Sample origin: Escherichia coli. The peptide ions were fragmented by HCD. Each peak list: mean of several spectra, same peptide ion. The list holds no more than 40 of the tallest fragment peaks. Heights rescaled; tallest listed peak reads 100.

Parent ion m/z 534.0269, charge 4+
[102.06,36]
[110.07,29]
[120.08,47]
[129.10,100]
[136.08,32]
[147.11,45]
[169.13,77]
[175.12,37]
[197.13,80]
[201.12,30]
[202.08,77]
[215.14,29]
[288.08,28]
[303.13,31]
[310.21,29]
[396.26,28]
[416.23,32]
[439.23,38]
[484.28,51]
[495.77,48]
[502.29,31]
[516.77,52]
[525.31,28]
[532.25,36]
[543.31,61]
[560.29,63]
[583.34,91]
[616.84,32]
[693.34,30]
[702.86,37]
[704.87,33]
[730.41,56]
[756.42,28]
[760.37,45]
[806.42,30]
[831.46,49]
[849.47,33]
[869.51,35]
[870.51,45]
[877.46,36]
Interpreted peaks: y1+ +K = 147.11, y5+ = 693.34, y6+ +I = 806.42, y7+ +A = 877.46, y7++ = 439.23, y8++ +L = 495.77, y9++ +E = 560.29, y10++ +I = 616.84, y12++ +GD = 702.86, y13++ +N[Deamidated] = 760.37, b5+ = 543.31, y1-H2O+ = 129.10, b4-H2O+ = 396.26, b5-H2O+ = 525.31, N[Deamidated]GD internal = 288.08, Imm-E = 102.06
Peptide call: KALTEAN[Deamidated]GDIELAIENM[Oxidation]RK
Confidence: 0.99
Other possibilities: none in contention
Molecular formula: C89H153N25O33S
Matched intensity: 39%
Bond coverage: 10 of 18
Protein match: Elongation factor Ts (tsf, P0A6P1)
Location: 25-43
Residues the ladder does not order: K1-E5, G8-D9, E15-R18